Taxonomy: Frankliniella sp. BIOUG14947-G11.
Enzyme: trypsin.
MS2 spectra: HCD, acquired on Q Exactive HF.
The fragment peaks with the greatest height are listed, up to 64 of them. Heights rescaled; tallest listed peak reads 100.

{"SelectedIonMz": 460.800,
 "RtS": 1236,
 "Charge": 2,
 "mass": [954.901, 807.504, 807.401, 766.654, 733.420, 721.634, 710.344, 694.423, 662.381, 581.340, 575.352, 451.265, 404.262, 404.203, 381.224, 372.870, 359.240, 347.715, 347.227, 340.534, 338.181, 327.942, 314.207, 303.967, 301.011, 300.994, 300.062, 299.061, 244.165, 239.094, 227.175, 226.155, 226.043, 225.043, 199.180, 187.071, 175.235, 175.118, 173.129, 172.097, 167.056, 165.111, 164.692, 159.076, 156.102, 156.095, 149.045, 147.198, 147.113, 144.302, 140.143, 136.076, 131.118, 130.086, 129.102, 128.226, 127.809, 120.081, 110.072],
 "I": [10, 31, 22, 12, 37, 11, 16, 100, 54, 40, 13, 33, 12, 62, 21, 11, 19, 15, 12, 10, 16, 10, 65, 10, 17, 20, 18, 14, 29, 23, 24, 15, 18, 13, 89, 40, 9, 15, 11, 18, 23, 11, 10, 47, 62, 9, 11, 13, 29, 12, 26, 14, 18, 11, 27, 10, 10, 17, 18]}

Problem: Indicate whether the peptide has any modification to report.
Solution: Yes, it carries lactylation on K4.

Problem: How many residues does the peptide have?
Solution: It has 7 residues.

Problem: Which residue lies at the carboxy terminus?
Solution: Lysine (K)

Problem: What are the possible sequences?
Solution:
* LLLK[+72.0211]HPK [probable]

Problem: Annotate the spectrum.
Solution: 147.113 (y1); 244.165 (y2); 381.224 (y3); 581.340 (y4); 694.423 (y5); 347.715 (y5^2); 807.504 (y6); 404.262 (y6^2); 227.175 (b2); 129.102 (y1-H2O); 130.086 (y1-NH3); 226.155 (y2-H2O); 199.180 (a2); 451.265 (internal-LK[+72.0211]H); 110.072 (imm H)

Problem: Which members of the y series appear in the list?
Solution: y1, y2, y3, y4, y5 and y6.

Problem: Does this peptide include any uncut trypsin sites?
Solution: No missed cleavages.

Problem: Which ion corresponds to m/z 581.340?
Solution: The signal at m/z 581.340 corresponds to y4, namely the last 4 residues (KHPK), charge 1+.

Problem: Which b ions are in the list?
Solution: b2.